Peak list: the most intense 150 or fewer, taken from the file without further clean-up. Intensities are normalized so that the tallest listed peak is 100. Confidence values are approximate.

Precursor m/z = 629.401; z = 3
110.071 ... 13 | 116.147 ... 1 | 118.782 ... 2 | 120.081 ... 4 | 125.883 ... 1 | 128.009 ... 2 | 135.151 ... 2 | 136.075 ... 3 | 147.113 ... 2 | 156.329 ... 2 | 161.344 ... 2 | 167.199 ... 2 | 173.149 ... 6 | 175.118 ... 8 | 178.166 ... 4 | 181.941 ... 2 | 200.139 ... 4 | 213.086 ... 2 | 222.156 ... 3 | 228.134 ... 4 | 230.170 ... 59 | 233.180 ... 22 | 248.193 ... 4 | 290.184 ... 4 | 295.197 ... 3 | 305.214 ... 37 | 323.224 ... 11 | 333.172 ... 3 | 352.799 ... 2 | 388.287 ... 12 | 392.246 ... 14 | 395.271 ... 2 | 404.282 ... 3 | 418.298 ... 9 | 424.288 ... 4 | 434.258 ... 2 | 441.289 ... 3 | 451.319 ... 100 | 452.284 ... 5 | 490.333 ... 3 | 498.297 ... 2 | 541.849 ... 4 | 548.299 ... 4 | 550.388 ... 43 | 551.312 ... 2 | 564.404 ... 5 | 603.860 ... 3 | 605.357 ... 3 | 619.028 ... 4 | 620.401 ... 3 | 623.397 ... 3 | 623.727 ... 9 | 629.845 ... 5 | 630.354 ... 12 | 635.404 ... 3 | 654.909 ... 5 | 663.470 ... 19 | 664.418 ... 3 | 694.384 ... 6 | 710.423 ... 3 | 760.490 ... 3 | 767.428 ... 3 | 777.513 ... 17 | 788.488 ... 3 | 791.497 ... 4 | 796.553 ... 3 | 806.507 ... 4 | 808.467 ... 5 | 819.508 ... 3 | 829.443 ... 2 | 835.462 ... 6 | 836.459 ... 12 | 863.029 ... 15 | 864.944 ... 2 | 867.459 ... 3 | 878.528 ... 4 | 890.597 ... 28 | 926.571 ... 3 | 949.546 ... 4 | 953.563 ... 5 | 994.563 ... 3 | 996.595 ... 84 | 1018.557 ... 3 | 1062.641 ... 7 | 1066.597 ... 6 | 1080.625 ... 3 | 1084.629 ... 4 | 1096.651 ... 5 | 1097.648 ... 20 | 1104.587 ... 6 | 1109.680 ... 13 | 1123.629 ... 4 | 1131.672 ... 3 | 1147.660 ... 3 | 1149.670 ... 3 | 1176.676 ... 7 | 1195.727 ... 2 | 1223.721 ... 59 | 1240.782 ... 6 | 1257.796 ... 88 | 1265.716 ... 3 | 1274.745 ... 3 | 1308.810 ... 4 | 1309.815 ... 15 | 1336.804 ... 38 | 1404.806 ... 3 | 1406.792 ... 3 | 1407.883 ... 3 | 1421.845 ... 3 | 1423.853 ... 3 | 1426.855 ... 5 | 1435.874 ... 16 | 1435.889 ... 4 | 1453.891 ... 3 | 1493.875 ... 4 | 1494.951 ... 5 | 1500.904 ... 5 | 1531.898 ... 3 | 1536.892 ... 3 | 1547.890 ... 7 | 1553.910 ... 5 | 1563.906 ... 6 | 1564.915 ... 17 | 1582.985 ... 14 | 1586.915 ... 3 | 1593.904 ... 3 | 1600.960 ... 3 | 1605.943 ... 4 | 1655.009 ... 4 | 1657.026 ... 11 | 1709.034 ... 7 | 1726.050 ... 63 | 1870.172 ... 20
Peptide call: (tmtpro)-SK(tmtpro)GDINLVK(tmtpro)
Chance of being right: 99%
Monoisotopic mass: 1885.1818 Da
Share of listed intensity explained: 41%
Cleavages seen: 8 of 8
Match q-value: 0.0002
Organism: Mus musculus
Peak identities: 451.319 y1; 550.388 y2; 663.470 y3; 777.513 y4; 890.597 y5; 1062.641 y7; 1494.951 y8; 392.246 b1; 441.289 b3++; 996.595 b4; 1109.680 b5; 1223.721 b6; 1336.804 b7; 1435.874 b8; 760.490 y4-NH3; 796.553 a2; 1195.727 a6; 1308.810 a7; 1407.883 a8; 623.397 precursor-H2O+++; 623.727 precursor-NH3+++; 605.357 K(tmtpro)GD internal; 305.214 cleaved tag; 135.151 reporter ion

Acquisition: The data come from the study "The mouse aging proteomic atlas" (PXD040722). Sample species: Mus musculus. Experimental condition: strain: C57BL/6J; genotype: wild type; mixed in run: ages 6, 15, 24 and 30 months. Proteolysis was carried out with trypsin. These spectra were measured on Orbitrap Fusion Lumos.